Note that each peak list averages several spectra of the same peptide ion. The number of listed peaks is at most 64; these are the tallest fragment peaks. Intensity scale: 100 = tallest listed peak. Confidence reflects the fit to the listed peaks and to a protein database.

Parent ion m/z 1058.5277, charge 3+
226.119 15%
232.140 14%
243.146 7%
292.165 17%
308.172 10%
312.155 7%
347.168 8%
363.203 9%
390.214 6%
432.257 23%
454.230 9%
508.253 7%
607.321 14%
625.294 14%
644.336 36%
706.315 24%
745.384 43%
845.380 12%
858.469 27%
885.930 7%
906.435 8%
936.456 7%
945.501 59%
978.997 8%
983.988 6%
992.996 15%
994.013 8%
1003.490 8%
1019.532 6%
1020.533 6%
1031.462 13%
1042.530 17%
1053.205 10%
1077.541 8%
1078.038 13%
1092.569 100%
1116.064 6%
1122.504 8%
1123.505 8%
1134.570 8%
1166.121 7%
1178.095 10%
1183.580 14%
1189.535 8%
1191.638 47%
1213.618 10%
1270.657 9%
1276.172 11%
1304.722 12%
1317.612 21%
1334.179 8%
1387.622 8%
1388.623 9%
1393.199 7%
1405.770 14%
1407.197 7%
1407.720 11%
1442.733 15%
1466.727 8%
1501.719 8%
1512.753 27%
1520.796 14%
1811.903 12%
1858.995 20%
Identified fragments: y2 +GR = 232.14 | y3 +D = 347.17 | y6 +PFD = 706.32 | y8 +TV = 906.44 | y10 +TD = 1122.50 | y13 +AGH = 1387.62 | b2 +NK = 243.15 | b3 +F = 390.21 | b9 = 1020.53 | b10 +G = 1077.54 | b23^2 = 1134.57 | b2-NH3 = 226.12 | b9-NH3 = 1003.49 | y10 M+1 = 1123.51 | y13 M+1 = 1388.62
Best candidate: NKFN(+0.98)MLASIGQGAGGLLLAGHTDTVPFDDGR - 80%; or NKFNMLASIGQ(+0.98)GAGGLLLAGHTDTVPFDDGR - 5%
Source protein: Acetylornithine deacetylase (argE, P23908)

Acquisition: The analysed material came from Escherichia coli. Fragmentation mode: HCD.